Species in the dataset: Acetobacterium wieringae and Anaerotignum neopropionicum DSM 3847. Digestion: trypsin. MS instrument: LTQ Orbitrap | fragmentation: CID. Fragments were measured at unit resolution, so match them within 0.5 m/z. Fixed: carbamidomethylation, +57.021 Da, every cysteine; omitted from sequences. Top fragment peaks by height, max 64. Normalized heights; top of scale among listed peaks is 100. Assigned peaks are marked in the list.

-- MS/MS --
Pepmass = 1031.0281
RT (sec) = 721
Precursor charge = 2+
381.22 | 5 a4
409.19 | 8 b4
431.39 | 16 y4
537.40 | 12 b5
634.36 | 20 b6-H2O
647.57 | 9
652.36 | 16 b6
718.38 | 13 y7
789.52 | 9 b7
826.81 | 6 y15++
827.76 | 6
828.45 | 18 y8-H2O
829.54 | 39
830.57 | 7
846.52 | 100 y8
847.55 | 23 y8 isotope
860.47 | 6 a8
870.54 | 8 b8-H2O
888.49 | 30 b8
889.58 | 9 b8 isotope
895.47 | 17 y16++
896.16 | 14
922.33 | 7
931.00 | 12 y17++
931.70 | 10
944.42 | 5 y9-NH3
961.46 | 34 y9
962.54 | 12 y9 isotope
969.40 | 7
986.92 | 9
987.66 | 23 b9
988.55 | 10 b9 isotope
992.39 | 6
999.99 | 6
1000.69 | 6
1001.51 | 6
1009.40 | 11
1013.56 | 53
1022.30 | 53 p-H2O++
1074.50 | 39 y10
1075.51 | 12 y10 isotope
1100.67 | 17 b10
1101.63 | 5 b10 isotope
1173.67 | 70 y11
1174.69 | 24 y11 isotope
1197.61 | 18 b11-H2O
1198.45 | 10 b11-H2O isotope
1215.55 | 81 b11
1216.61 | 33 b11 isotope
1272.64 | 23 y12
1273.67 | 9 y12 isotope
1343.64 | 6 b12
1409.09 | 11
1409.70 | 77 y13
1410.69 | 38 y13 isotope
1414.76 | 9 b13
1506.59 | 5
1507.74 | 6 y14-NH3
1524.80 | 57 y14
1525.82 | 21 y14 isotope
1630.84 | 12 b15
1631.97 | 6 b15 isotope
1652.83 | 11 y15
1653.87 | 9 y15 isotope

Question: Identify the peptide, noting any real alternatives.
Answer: VTAHKDHVVLDQASEAQGR [firm, 99%]

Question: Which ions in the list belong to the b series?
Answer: b4, b5, b6, b7, b8, b9, b10, b11, b12, b13 and b15.

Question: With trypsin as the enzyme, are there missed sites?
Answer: Yes: after K5 (1 in all).

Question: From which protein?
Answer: Dihydroxyacetone kinase subunit DhaK (dhaK_4, A0A1F2PE12, Acetobacterium wieringae), residues 20 to 38; it is shared, with other genes numbering 1.